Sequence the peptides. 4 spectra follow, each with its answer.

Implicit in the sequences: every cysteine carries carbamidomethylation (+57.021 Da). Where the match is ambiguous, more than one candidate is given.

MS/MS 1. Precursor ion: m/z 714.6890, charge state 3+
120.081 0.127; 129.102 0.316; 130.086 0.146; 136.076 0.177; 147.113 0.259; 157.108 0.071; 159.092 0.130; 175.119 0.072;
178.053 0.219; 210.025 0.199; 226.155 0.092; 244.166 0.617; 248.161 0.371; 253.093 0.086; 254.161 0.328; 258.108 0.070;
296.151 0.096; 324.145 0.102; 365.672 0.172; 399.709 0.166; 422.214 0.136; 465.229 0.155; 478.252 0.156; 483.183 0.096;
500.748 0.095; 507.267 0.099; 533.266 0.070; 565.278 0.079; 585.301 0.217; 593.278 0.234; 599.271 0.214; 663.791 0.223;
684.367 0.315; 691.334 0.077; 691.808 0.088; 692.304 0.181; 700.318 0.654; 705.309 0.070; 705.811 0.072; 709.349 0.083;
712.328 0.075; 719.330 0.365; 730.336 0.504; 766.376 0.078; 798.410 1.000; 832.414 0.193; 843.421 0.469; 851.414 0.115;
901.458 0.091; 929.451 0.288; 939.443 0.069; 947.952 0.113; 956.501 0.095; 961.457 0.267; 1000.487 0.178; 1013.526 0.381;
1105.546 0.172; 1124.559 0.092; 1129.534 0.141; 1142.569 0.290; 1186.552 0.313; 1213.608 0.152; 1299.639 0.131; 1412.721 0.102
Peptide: ERVEAVNMAEGIIHDTETK 98%
Molecular formula: C89H148N26O33S; Calculated monoisotopic mass: 2141.0423 Da; Cleavages seen: 13 of 18; Residues the ladder does not order: E1-A5, T16-E17
Explained peaks: 147.113 is y1 +K | 248.161 is y2 +T | 478.252 is y4 +TE | 593.278 is y5 +D | 730.336 is y6 +H | 365.672 is y6^2 | 843.421 is y7 +I | 422.214 is y7^2 | 956.501 is y8 +I | 1013.526 is y9 +G | 507.267 is y9^2 | 1142.569 is y10 +E | 1213.608 is y11 +A | 585.301 is b5 | 684.367 is b6 +V | 798.410 is b7 +N | 399.709 is b7^2 | 929.451 is b8 +M | 465.229 is b8^2 | 1000.487 is b9 +A | 500.748 is b9^2 | 1129.534 is b10 +E | 1186.552 is b11 +G | 1299.639 is b12 +I | 1412.721 is b13 +I | 947.952 is b17^2 | 129.102 is y1-18 | 130.086 is y1-17 | 712.328 is y6-18 | 1124.559 is y10-18 | 939.443 is b17-17^2 | 901.458 is a8 | 253.093 is int HD | 258.108 is int AEG | 483.183 is int HDTE

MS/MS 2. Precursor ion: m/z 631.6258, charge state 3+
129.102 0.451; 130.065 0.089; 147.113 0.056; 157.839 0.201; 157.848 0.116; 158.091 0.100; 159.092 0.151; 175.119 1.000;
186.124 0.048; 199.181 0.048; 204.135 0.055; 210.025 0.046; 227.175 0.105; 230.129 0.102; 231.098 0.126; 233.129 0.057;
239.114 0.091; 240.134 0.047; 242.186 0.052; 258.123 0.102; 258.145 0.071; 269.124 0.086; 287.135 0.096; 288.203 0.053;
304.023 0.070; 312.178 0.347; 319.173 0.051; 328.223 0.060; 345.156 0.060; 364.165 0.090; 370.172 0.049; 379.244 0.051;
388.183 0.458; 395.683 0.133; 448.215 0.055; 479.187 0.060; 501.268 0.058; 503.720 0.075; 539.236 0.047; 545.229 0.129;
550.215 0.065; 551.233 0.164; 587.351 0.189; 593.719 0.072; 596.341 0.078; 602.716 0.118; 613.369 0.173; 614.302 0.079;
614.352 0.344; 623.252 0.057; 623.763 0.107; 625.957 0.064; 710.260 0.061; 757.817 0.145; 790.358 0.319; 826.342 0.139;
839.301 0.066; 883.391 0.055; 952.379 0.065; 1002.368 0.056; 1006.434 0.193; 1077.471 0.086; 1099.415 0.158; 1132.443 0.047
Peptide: KIHTGEKPYECGECGK 90%
Molecular formula: C79H125N23O27S2; Calculated monoisotopic mass: 1891.8557 Da; Cleavages seen: 9 of 15; Residues the ladder does not order: K1-I2, T4-K7, C11-E13
Explained peaks: 147.113 is y1 +K | 204.135 is y2 +G | 364.165 is y3 +C | 710.260 is y6 +CGE | 839.301 is y7 +E | 1002.368 is y8 +Y | 1099.415 is y9 +P | 550.215 is y9^2 | 757.817 is y13^2 | 826.342 is y14^2 +H | 551.233 is y14^3 | 242.186 is b2 +KI | 379.244 is b3 +H | 129.102 is y1-18 | 186.124 is y2-18 | 625.957 is prec-17^3

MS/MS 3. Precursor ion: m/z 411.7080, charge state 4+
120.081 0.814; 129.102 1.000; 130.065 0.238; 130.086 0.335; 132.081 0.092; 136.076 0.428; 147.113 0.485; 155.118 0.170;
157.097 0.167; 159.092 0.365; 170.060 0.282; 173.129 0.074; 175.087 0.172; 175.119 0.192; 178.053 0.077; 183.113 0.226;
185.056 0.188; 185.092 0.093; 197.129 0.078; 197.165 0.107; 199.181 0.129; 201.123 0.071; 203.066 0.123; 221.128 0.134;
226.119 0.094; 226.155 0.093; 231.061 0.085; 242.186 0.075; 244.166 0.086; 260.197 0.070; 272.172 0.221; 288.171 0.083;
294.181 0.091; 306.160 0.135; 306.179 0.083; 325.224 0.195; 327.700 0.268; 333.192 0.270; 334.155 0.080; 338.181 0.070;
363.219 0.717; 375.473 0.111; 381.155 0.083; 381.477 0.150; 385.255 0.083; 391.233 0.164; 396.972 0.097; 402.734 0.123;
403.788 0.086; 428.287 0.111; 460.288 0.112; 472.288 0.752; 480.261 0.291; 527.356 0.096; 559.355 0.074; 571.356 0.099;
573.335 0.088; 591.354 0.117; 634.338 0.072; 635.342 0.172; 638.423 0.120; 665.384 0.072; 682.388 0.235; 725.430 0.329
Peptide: KIADDKYNDTFWK 90%
Molecular formula: C76H110N18O23; Calculated monoisotopic mass: 1642.7991 Da; Cleavages seen: 4 of 12; Residues the ladder does not order: K1-I2, A3-T10
Explained peaks: 147.113 is y1 +K | 333.192 is y2 +W | 480.261 is y3 +F | 242.186 is b2 +KI | 129.102 is y1-18 | 130.086 is y1-17 | 120.081 is immonium F | 136.076 is immonium Y | 159.092 is immonium W

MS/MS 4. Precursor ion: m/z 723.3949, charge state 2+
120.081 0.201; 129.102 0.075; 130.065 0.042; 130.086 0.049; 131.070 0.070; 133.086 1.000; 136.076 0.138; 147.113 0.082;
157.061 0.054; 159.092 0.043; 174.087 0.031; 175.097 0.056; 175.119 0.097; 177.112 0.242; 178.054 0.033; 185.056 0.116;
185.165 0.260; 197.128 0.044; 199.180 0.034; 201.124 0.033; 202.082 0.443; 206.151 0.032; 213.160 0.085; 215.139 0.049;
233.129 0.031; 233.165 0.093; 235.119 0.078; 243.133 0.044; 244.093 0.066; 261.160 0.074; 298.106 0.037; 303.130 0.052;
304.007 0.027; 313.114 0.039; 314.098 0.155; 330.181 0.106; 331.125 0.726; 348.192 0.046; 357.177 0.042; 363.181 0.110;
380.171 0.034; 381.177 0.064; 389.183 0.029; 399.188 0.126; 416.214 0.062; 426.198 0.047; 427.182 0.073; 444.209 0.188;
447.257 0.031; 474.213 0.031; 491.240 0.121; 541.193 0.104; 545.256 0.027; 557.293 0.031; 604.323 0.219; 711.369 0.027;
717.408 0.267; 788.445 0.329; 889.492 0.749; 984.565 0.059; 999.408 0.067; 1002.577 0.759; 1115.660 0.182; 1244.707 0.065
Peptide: SNEILTAIIQGMR 99%
Molecular formula: C61H108N18O20S; Calculated monoisotopic mass: 1444.7708 Da; Cleavages seen: 10 of 12; Residues the ladder does not order: S1-N2, G11-M12
Explained peaks: 175.119 is y1 +R | 363.181 is y3 +GM | 491.240 is y4 +Q | 604.323 is y5 +I | 717.408 is y6 +I | 788.445 is y7 +A | 889.492 is y8 +T | 1002.577 is y9 +L | 1115.660 is y10 +I | 1244.707 is y11 +E | 202.082 is b2 +SN | 331.125 is b3 +E | 444.209 is b4 +I | 557.293 is b5 +L | 474.213 is y4-17 | 984.565 is y9-18 | 185.056 is b2-17 | 313.114 is b3-18 | 314.098 is b3-17 | 426.198 is b4-18 | 427.182 is b4-17 | 711.369 is b7-18 | 174.087 is a2 | 303.130 is a3 | 416.214 is a4 | 197.128 is int LT-18 | 215.139 is int LT | 243.133 is int EI | 244.093 is int NE | 357.177 is int NEI

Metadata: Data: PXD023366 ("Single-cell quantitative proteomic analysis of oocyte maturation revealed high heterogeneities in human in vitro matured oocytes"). The sample is from Homo sapiens. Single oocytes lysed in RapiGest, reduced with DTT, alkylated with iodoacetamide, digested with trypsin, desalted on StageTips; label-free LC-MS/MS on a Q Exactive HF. enzyme=trypsin. For these measurements the instrument was Q Exactive HF and fragmentation was done by HCD.